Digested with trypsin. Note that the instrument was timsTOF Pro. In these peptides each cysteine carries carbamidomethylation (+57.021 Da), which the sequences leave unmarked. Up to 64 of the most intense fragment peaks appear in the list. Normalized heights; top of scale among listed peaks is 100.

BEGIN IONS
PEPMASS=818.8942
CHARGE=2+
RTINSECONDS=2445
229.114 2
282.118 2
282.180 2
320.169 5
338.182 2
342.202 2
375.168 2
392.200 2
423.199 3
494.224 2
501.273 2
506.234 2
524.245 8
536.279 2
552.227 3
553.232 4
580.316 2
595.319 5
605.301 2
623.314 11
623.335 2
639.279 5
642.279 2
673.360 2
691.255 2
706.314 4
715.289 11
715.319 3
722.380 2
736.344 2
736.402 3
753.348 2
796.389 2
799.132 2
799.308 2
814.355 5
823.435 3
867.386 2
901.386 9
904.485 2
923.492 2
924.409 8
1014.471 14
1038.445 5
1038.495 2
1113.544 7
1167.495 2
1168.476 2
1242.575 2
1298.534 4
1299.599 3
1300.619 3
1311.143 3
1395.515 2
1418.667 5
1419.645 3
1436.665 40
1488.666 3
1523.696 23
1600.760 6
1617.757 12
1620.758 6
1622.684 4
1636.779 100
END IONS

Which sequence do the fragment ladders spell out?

The precursor at m/z 818.8942 with charge 2+ has a neutral mass of 1635.774 Da.

Reading the y ions from the C-terminus, with water plus a proton (19.018) as the start:
y? 392.200: +373.182 = a gap that this step does not resolve
y? 552.227: +160.027 = C(+57.02)
y? 715.289: +163.062 = Y
y? 814.355: +99.066 = V
y? 901.386: +87.031 = S
y? 1014.471: +113.085 = L/I
y? 1113.544: +99.073 = V
y? 1242.575: +129.031 = E
y? 1299.599: +57.024 = G
y? 1436.665: +137.066 = H
y? 1523.696: +87.031 = S
Remainder from the last y ion to MH+: 113.09 = L/I

Here is the b series, read from the N-terminus and starting from a proton (1.007):
b? 338.182: +337.175 = a gap that this step does not resolve
b? 524.245: +186.063 = tentatively W, or A + D, or E + G, order unknown
b? 623.314: +99.069 = V
b? 736.402: +113.088 = L/I
b? 823.435: +87.033 = S

These steps get as far as LSHGEVLSVYC[373.182 Da], leaving the gaps open. Leu and Ile weigh the same, so both are written L.

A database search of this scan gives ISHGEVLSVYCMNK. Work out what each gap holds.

- MNK: calculated 373.178, observed 373.182
Calculated mass 1635.775 Da; observed 1635.774 Da.

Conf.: 0.99
Peak annotations:
ion	m/z
SHG internal	282.12
b3-H2O	320.17
b3	338.18
EVL internal	342.20
y3-NH3	375.17
y3	392.20
HGEV internal	423.20
b5-H2O	506.23
b5	524.25
y4	552.23
a6	595.32
b6-H2O	605.30
b6	623.31
y5	715.29
b7	736.40
y13-H2O++	753.35
y6	814.36
b8	823.44
y7	901.39
b9-H2O	904.49
y8	1014.47
y9	1113.54
y10	1242.58
y11	1299.60
y12-H2O	1418.67
y12-NH3	1419.65
y12	1436.67
y13	1523.70
prec	1636.78